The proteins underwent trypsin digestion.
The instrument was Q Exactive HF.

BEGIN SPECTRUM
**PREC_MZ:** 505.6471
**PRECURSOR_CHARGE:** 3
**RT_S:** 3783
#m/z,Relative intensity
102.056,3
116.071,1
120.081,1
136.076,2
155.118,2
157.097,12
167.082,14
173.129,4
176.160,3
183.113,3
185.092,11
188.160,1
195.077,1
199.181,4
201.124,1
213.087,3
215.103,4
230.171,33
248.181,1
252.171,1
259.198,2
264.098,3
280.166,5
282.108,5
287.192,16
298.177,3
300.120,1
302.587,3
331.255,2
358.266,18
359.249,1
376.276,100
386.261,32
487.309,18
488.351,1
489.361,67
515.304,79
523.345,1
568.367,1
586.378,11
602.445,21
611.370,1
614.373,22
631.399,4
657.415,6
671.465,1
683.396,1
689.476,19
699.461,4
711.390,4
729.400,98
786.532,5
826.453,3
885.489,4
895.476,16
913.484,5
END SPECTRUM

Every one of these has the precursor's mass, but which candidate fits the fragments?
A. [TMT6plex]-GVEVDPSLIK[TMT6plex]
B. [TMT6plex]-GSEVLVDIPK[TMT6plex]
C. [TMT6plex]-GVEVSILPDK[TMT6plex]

A
b and y ions matched to peaks: 12 for A, 2 for B and 5 for C.

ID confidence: 0.99
Fragment ions:
ion	m/z
y1	376.276
b5	729.400
b3	515.304
y2	489.361
whole tag	230.171
b2	386.261
b4	614.373
y3	602.445
y4	689.476
a2	358.266
a3	487.309
b1	287.192
b7-H2O	895.476
internal-PS-H2O	167.082
internal-PS-CO	157.097
internal-PS	185.092
a4	586.378
y5	786.532
internal-DPS-H2O	282.108
b7	913.484
internal-PSL-H2O	280.166
internal-SL-CO	173.129
b5-H2O	711.390
a7	885.489
internal-VD	215.103
internal-SL-H2O	183.113
imm E	102.056
internal-DP	213.087
internal-PSL	298.177
b6	826.453
a1	259.198
y4-H2O	671.465
y1-NH3	359.249
internal-SL	201.124
internal-DPS	300.120